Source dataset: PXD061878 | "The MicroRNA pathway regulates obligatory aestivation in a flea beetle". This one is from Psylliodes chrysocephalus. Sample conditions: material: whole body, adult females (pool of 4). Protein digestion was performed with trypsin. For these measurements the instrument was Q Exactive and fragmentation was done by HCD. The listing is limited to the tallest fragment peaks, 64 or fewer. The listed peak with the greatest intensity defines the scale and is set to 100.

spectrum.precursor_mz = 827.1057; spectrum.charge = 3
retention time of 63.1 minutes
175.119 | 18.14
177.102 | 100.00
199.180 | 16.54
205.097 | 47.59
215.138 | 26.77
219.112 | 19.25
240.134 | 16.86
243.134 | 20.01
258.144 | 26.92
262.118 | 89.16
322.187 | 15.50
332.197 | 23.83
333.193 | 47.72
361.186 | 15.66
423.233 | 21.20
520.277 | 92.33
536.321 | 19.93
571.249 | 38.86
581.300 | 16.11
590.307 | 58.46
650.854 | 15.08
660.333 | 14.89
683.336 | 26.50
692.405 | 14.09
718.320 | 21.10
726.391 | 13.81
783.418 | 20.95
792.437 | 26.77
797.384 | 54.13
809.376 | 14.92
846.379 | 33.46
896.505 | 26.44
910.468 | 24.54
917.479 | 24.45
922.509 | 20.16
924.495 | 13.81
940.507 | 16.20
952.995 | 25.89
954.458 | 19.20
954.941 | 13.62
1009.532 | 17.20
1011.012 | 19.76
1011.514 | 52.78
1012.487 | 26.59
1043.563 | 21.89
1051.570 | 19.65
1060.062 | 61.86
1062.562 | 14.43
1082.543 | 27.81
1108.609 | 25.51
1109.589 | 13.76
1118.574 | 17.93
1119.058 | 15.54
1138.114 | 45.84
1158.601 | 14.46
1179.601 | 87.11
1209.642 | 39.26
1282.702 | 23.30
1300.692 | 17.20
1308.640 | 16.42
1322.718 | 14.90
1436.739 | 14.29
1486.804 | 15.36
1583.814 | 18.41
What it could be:
1) GFGVTLAHIFKEPATINYPFEK 0.99
Chemical formula: C119H175N27O31; Mass error: +0.2 ppm; Explained intensity: 69%; Backbone bonds with an ion: 17 of 21; Protein: 4Fe-4S ferredoxin-type domain-containing protein (PSYICH_LOCUS15311, A0A9P0DAB7); Residues: 70-91
Ions assigned: 177.102 is a2, 520.277 is y4, 262.118 is b3, 1179.601 is y10, 1060.062 is y18 2+, 590.307 is y10 2+, 797.384 is y6, 1011.514 is y8, 333.193 is a4, 205.097 is b2, 1138.114 is y20 2+, 1082.543 is y9, 258.144 is y2-H2O, 215.138 is TL internal, 683.336 is y5, 896.505 is b9, 952.995 is y16 2+, 910.468 is y7, 917.479 is y15 2+, 1282.702 is b12-H2O, 1043.563 is b10, 423.233 is TLAH internal, 783.418 is b8, 1051.570 is y18-NH3 2+, 1583.814 is y13, 1009.532 is y17 2+, 1300.692 is b12, 1308.640 is y11, 581.300 is y10-H2O 2+, 361.186 is b4, 322.187 is LAH internal, 650.854 is b12 2+, 660.333 is PATINY internal, 1158.601 is b21-NH3 2+, 1436.739 is y12, 726.391 is b14-NH3 2+, 1109.589 is y19 2+